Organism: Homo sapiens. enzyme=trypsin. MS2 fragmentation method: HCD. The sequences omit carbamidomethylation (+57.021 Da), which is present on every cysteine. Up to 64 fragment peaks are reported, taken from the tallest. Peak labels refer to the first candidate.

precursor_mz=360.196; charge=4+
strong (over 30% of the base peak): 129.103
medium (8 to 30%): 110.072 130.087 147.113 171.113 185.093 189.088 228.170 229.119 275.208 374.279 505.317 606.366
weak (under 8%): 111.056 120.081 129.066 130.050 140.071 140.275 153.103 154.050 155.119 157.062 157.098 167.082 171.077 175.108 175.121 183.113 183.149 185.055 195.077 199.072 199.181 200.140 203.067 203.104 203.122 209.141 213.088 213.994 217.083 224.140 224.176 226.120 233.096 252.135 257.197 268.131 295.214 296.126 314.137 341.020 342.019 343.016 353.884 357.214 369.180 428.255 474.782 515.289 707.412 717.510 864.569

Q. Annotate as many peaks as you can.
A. 147.113 = y1 +K | 275.208 = y2 +K | 374.279 = y3 +V | 505.317 = y4 +M | 606.366 = y5 +T | 707.412 = y6 +T | 200.140 = b2 +AK | 428.255 = b4 +LD | 515.289 = b5 +S | 129.103 = y1-H2O | 130.087 = y1-NH3 | 257.197 = y2-H2O | 183.113 = b2-NH3 | 295.214 = b3-H2O | 357.214 = KLD internal

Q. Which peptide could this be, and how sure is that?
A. {"AKLDSSETTMVKK": "firm, 99%"}

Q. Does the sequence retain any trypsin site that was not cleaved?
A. 2, namely after K2 and K12.

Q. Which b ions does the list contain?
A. b2, b4 and b5.

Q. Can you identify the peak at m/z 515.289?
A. For m/z 515.289, the assignment is b5: the first 5 residues (AKLDS), charge 1+.